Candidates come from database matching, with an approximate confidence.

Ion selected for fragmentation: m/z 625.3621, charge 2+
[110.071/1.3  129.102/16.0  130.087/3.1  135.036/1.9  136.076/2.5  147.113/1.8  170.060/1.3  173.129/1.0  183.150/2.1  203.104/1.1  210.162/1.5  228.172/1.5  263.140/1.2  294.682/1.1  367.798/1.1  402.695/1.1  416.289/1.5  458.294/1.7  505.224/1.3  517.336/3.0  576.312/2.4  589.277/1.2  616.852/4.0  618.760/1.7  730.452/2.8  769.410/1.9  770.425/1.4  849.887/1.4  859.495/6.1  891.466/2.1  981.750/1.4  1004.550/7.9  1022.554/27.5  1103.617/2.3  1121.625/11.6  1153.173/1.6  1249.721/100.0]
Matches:
#1 KVYENVTGLVK (very high, 99%)
Calculated mass: 1248.7078 Da | Mass error: +1.5 ppm | Organism: Homo sapiens | Order not shown by the fragments: N5-V6
Fragment assignments: 147.113 y1, 416.289 y4, 517.336 y5, 730.452 y7, 859.495 y8, 1022.554 y9, 1121.625 y10, 228.172 b2, 891.466 b8, 1004.550 b9, 1103.617 b10, 129.102 y1-18, 130.087 y1-17, 210.162 b2-18, 616.852 p-17(2+), 1249.721 p, 136.076 imm Y

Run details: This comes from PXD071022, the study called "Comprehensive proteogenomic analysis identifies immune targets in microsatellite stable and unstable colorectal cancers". This sample is of Homo sapiens origin. Was there a digestion step? No, the peptides were measured without protease treatment. Instrument for these spectra: Orbitrap Ascend.